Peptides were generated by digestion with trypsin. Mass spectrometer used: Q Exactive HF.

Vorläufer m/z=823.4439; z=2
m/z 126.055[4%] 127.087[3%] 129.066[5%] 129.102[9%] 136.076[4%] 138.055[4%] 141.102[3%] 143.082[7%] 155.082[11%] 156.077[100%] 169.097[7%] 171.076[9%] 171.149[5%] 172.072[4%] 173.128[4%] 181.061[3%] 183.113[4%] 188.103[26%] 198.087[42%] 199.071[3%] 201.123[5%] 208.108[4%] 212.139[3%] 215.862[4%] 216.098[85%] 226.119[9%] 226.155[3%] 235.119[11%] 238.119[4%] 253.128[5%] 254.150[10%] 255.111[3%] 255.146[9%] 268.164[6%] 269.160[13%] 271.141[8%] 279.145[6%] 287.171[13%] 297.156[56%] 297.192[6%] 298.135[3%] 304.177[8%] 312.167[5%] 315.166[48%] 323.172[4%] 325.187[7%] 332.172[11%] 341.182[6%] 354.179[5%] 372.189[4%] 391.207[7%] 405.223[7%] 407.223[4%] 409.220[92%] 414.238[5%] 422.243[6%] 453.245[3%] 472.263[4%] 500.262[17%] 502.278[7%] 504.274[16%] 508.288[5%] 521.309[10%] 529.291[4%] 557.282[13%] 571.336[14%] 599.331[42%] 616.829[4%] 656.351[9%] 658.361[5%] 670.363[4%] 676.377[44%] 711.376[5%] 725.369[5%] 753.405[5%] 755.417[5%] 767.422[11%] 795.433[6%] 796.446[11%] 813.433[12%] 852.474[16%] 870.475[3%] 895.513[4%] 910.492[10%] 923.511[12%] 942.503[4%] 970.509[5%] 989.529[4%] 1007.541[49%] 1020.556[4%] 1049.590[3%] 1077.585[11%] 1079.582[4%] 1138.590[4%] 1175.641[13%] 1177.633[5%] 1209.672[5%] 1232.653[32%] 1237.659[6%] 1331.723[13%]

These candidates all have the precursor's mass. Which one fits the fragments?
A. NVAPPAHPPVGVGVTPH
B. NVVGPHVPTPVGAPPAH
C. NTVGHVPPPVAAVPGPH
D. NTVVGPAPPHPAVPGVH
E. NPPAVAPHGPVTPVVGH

Which one? D, NTVVGPAPPHPAVPGVH. b and y ions matched to peaks: 4 for A, 1 for B, 6 for C, 20 for D and 4 for E.

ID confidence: 0.99
Peak annotations: y1 at 156.077, y4 at 409.220, b2 at 216.098, b3-H2O at 297.156, y10 at 1007.541, b3 at 315.166, y7 at 676.377, b2-H2O at 198.087, internal PPHPAV at 599.331, y13 at 1232.653, a2 at 188.103, internal PAPPH at 500.262, y10^2+ at 504.274, y14 at 1331.723, a3 at 287.171, y12 at 1175.641, y8 at 813.433, internal PH at 235.119, internal PPH at 332.172, internal GP at 155.082, y9 at 910.492, internal VGP at 254.150, internal PAVPGV at 521.309, internal GPA at 226.119, y2 at 255.146, internal PA at 169.097, internal VGPA at 325.187, internal HPAV at 405.223, internal PHPAV at 502.278, y4-H2O at 391.207, internal PAVPG at 422.243, b13 at 1237.659, internal PAV at 268.164, y5 at 508.288, a13 at 1209.672, y3 at 312.167, b4 at 414.238, b10 at 970.509, internal TV at 201.123, y13^2+ at 616.829, internal GPAP at 323.172, y8^2+ at 407.223, internal TV-CO at 173.128, internal TV-H2O at 183.113, b2-NH3 at 199.071, internal GP-CO at 127.087, internal PA-CO at 141.102, b5-H2O at 453.245